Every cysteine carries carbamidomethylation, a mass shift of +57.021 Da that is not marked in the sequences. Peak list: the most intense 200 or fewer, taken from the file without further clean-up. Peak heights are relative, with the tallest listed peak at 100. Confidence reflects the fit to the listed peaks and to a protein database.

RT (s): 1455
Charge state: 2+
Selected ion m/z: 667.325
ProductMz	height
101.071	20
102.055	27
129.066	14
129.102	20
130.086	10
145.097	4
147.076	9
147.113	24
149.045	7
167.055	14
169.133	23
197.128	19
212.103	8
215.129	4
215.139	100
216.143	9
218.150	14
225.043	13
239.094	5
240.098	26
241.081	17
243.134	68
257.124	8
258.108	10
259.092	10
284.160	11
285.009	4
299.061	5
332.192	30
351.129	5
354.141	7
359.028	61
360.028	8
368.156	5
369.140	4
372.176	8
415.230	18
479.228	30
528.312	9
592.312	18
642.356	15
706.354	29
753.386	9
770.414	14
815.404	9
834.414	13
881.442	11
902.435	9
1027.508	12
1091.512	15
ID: LEEQQNLM[+15.9949]NAK (almost certain)
Modified residues: oxidation on M8
Calculated monoisotopic mass: 1332.6344 Da
Intensity explained: 67%
Backbone bonds with an ion: 9 of 10
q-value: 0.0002
Precursor neutral mass: 1332.635 Da
Order not shown by the fragments: L1-E2
Marked peaks:
* 147.113 = y(1)
* 218.150 = y(2)
* 332.192 = y(3)
* 479.228 = y(4)
* 592.312 = y(5)
* 706.354 = y(6)
* 834.414 = y(7)
* 1091.512 = y(9)
* 243.134 = b(2)
* 372.176 = b(3)
* 129.102 = y(1)-H2O
* 130.086 = y(1)-NH3
* 415.230 = y(4)-CH4SO
* 528.312 = y(5)-CH4SO
* 642.356 = y(6)-CH4SO
* 770.414 = y(7)-CH4SO
* 215.139 = a(2)
* 240.098 = internal-EQ-H2O
* 241.081 = internal-EE-H2O
* 257.124 = internal-QQ
* 258.108 = internal-EQ
* 259.092 = internal-EE
* 101.071 = immonium Q
* 102.055 = immonium E
* 216.143 = a(2) isotope

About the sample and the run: This one is from Synechococcus elongatus PCC 7942 = FACHB-805. The study examines how thylakoid membranes and photosynthetic complexes are formed in the cyanobacterium Synechococcus elongatus PCC 7942. Thylakoid biogenesis was modulated by light: cultures were grown 14 days under growth light or high light, then the high-light culture was moved to low light for 5 days. Thylakoid membrane proteomes were compared across these stages by label-free quantification. The proteins underwent trypsin digestion. MS used: Q Exactive.